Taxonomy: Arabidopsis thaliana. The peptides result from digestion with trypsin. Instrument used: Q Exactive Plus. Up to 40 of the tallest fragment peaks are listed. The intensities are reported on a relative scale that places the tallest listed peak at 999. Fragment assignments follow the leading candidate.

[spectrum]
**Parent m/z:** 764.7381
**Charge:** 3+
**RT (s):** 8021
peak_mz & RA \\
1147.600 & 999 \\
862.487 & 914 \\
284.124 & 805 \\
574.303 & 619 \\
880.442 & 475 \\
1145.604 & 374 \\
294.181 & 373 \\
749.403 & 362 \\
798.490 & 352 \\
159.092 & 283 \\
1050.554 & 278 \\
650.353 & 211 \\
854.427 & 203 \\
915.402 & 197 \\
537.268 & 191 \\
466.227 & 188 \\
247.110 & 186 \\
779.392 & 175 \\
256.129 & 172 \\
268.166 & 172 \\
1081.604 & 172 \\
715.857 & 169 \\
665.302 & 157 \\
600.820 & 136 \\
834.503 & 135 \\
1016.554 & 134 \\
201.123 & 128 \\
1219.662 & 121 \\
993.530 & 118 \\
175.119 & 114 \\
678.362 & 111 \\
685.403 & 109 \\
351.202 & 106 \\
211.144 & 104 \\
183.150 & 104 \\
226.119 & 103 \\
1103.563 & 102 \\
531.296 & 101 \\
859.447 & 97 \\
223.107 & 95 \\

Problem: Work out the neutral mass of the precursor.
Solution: 2291.192 Da; that is (m/z − 1.00728) times 3.

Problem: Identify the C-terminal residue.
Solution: Lysine (K).

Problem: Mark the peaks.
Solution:
  1147.600 y11
  862.487 b8
  284.124 int. PGE
  574.303 y11 2+
  880.442 y8
  1145.604 b11
  294.181 y2
  749.403 b7
  798.490 b8-CH4SO
  1050.554 y10
  650.353 y6
  537.268 y5
  466.227 y4
  247.110 int. VM(ox)
  779.392 y7
  268.166 b3-NH3
  1081.604 b11-CH4SO
  715.857 y14 2+
  1016.554 b10
  993.530 y9
  678.362 b6
  685.403 b7-CH4SO
  211.144 int. LP
  183.150 int. LP-CO
  531.296 b5

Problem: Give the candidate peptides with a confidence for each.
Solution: KGVM(ox)VFALPGEPGLTELAGDFK
Chance of being right: 99%

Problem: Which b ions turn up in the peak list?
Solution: b5, b6, b7, b8, b10 and b11.

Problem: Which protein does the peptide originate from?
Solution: Phosphatidylinositol 3,4,5-trisphosphate 3-phosphatase and protein-tyrosine-phosphatase PTEN2A (PTEN2A, Q9LT75), residues 385 to 406; it is shared, with other genes numbering 1.

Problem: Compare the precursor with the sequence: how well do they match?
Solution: The expected m/z is 764.7363, making the error +2.3 ppm.